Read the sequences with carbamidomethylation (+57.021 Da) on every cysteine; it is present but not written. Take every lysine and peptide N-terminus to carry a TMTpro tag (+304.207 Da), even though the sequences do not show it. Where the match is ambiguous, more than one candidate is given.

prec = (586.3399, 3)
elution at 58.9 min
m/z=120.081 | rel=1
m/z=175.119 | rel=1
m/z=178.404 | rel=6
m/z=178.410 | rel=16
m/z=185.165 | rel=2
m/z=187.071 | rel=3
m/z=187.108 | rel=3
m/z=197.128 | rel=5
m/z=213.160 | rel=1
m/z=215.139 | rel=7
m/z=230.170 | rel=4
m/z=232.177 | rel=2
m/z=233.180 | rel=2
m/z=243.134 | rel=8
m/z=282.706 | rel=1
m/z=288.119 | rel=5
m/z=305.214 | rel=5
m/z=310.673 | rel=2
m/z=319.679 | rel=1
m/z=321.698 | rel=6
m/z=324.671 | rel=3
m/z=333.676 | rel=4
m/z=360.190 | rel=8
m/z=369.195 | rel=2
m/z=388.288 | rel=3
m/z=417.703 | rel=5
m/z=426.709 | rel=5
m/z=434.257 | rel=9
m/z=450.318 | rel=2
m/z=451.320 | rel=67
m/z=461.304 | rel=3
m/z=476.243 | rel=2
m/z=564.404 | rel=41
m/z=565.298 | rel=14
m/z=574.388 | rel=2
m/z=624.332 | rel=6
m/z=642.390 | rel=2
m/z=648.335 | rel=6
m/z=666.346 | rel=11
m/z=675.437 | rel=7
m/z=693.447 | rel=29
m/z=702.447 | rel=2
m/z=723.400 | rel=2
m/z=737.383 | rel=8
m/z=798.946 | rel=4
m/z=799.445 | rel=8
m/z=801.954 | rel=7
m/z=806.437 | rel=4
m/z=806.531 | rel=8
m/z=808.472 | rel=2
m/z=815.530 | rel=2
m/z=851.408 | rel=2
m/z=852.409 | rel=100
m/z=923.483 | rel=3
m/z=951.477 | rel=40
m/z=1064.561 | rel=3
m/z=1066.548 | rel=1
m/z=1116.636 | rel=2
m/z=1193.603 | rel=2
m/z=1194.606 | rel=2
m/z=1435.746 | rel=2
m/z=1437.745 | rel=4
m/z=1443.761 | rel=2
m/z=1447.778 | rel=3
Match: EMTADVIELK
How sure: 0.99
Theoretical neutral mass: 1755.9938 Da
Precursor error: +2.3 ppm
Bonds covered: 9 of 9
Protein match: Isoleucine--tRNA ligase, mitochondrial (IARS2, Q9NSE4)
Location: 948-957
Species: Homo sapiens
Peaks accounted for:
b5	852.41
y1	451.32
y2	564.40
b6	951.48
y3	693.45
b2	565.30
b3	666.35
b1	434.26
y4	806.53
internal-IE	243.13
b4	737.38
y3-H2O	675.44
internal-IE-CO	215.14
b3-H2O	648.34
tag ion	305.21
internal-TAD	288.12
internal-AD	187.07
b7	1064.56
a6	923.48
b8 M+1	1194.61
internal-VI-CO	185.17
b8	1193.60
y2 2+	282.71
internal-VI	213.16

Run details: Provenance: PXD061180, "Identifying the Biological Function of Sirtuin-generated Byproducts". organism=Homo sapiens. Conditions of this sample: strain: HCT116; material: cell lysate; extract: soluble fraction after 48-58 °C heat gradient; multiplexed treatments: water control, O-acetyl-ADP-ribose, ADP-ribose, nicotinamide, NAD, AMP (1 mM each). Enzyme used for proteolysis: trypsin. The instrument in this experiment was Orbitrap Fusion Lumos; ions were fragmented by HCD.